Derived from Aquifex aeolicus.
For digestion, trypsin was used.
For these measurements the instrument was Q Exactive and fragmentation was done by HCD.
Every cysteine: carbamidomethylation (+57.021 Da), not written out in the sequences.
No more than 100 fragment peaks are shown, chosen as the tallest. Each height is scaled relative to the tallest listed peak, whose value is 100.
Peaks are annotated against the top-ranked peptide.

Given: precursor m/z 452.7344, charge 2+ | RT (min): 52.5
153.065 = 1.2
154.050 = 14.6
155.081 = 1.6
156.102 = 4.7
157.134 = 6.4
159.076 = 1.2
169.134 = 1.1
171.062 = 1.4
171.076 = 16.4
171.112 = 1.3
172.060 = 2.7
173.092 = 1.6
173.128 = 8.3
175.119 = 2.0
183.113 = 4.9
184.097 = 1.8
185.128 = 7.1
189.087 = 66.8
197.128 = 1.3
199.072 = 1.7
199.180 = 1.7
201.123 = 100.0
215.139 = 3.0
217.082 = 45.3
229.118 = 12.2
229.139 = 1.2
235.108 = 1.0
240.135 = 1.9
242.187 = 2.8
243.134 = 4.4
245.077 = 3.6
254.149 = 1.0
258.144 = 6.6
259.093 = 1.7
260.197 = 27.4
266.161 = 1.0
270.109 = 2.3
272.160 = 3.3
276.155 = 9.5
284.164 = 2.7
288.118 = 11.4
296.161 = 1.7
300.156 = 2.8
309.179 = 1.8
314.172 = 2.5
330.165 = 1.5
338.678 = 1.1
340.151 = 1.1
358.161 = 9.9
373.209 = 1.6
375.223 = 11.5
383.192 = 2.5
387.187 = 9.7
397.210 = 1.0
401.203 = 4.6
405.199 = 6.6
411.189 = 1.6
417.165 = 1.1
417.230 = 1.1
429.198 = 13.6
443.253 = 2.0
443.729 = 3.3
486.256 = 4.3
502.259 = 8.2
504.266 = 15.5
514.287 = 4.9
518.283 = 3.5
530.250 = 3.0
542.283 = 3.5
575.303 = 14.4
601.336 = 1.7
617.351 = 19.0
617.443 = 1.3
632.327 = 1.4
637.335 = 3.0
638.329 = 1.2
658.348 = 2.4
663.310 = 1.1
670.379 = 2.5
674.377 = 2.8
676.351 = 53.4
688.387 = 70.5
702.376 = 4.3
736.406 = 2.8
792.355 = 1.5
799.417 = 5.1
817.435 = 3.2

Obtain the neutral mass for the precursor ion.
Multiplying (m/z − 1.00728) by 2 gives a neutral mass of 903.454 Da.

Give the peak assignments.
260.20: y2
375.22: y3
504.27: y4
617.35: y5
309.18: y5++
688.39: y6
817.44: y7
217.08: b2
288.12: b3
401.20: b4
530.25: b5
242.19: y2-H2O
486.26: y4-H2O
670.38: y6-H2O
799.42: y7-H2O
199.07: b2-H2O
270.11: b3-H2O
383.19: b4-H2O
189.09: a2
373.21: a4
443.73: p-H2O++
157.13: internal AL-CO
185.13: internal AL
201.12: internal DL-CO
215.14: internal LE-CO
229.12: internal DL
243.13: internal LE
245.08: internal ED
296.16: internal EAL-H2O
314.17: internal EAL
340.15: internal LED-H2O
358.16: internal LED
429.20: internal ALED

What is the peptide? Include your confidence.
SEALEDLK
Confidence in the match: 99%
Close rivals: -

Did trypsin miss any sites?
No, none.

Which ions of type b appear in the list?
b2, b3, b4 and b5.

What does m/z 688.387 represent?
Assignment for m/z 688.387: y6, i.e. the last 6 residues (ALEDLK), charge 1+.

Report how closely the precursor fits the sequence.
Referenced to the computed m/z of 452.7347, the error is -0.8 ppm.